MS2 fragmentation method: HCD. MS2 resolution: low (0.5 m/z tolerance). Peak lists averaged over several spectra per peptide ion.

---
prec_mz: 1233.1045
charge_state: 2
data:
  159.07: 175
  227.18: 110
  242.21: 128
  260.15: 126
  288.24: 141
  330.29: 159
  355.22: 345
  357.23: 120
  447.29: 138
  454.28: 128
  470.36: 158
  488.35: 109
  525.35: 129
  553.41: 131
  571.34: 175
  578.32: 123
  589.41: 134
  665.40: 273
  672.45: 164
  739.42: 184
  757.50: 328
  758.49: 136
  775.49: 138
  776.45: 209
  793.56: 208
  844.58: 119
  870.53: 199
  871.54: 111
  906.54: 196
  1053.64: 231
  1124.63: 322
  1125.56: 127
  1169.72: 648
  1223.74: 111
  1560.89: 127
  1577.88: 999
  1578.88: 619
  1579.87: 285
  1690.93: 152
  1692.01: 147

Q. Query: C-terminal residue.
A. Lysine, written K.

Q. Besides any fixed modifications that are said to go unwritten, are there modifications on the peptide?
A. No reportable modification.

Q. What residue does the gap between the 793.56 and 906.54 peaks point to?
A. The gap equals 112.98 and corresponds to leucine or isoleucine (L/I), which has a residue mass of 113.08.

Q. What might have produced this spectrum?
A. SATLDTWLPEQVAFIQSMGNEK
Confidence: 99%

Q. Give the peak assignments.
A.
b3-H2O 242.21
b3 260.15
b4-H2O 355.22
y4 447.29
b5-H2O 470.36
b5 488.35
b6-H2O 571.34
y5 578.32
b6 589.41
y6 665.40
b7-H2O 757.50
b7-H2O+i 758.49
b7 775.49
y7-NH3 776.45
y7 793.56
b8-H2O 870.53
b8-H2O+i 871.54
y8 906.54
y9 1053.64
y10 1124.63
y10+i 1125.56
y11 1223.74
y14-NH3 1560.89
y14 1577.88
y14+i 1578.88
y15 1690.93
y15+i 1692.01

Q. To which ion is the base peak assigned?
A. The peak at m/z 1577.88 belongs to y14, i.e. the last 14 residues (PEQVAFIQSMGNEK), charge 1+.

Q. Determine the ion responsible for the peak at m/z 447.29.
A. The ion y4 accounts for m/z 447.29: the last 4 residues (GNEK), charge 1+.